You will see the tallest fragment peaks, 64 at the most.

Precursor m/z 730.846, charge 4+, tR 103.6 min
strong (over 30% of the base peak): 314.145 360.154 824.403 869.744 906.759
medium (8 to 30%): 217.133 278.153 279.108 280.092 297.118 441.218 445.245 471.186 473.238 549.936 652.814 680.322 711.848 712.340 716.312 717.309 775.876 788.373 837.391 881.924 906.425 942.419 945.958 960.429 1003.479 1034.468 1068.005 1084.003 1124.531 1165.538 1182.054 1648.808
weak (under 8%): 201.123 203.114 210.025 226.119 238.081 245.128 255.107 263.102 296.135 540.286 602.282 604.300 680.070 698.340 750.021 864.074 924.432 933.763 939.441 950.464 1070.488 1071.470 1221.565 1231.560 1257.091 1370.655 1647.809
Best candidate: NAQPFDIEDKDPQGMQRPSPEVYMK
P(correct): 99%
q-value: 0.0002; Observed mass: 2919.355 Da; Order taken from the database: N1-Q3, G14-R17, S19-E21, M24-K25
Peak identities: y2 (278.153); y3 (441.218); y4 (540.286); y8 (950.464); y12 2+ (711.848); y13 2+ (775.876); y14 (1647.809); y14 2+ (824.403); y14 3+ (549.936); y15 2+ (881.924); y16 2+ (945.958); y17 2+ (1003.479); y18 2+ (1068.005); y18 3+ (712.340); y19 2+ (1124.531); y19 3+ (750.021); y20 2+ (1182.054); y20 3+ (788.373); y21 3+ (837.391); y22 3+ (869.744); b3 (314.145); b18 2+ (1034.468); b3-H2O (296.135); b3-NH3 (297.118); b22-H2O 2+ (1231.560); int PF-CO (217.133); int QP (226.119); int PF (245.128); int FD (263.102); int PFD (360.154); int PFDI (473.238); int PFDIE (602.282); int PQGMQR (698.340); int PFDIED (717.309); y14 isotope (1648.808)

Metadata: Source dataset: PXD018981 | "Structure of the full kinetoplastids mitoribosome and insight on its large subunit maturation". The study's record names Leishmania tarentolae and Trypanosoma cruzi cruzi. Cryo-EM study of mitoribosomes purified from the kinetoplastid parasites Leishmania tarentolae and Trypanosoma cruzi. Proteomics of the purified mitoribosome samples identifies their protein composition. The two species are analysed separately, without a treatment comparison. Proteins were subjected to digestion with trypsin. Acquisition instrument: Q Exactive.